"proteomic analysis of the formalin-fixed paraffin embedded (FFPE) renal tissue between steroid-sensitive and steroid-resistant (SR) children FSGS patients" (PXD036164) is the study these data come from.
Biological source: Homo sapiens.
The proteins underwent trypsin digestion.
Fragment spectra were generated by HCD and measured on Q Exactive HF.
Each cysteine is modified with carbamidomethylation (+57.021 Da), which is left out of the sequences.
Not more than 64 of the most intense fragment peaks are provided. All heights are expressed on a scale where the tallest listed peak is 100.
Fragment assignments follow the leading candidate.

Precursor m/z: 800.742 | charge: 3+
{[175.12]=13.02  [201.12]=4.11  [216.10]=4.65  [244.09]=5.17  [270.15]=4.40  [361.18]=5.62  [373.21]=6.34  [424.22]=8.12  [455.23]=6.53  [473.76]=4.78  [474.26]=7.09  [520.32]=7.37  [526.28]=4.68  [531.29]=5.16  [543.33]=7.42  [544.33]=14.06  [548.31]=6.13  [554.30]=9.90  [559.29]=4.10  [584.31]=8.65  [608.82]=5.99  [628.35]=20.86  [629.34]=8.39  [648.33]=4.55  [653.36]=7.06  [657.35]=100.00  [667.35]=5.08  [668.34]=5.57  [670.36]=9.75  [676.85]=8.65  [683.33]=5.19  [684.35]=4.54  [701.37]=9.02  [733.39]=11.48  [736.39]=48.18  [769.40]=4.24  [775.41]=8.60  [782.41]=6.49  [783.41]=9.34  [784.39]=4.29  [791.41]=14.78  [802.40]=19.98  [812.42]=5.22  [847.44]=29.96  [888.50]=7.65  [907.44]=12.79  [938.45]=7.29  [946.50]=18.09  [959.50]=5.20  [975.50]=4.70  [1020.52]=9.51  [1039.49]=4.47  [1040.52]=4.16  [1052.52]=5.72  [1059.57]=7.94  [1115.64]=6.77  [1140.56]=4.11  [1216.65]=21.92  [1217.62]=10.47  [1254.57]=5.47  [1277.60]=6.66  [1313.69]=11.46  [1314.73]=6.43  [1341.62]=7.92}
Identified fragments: none made
Assignment: no confident match
Observed mass: 2399.204 Da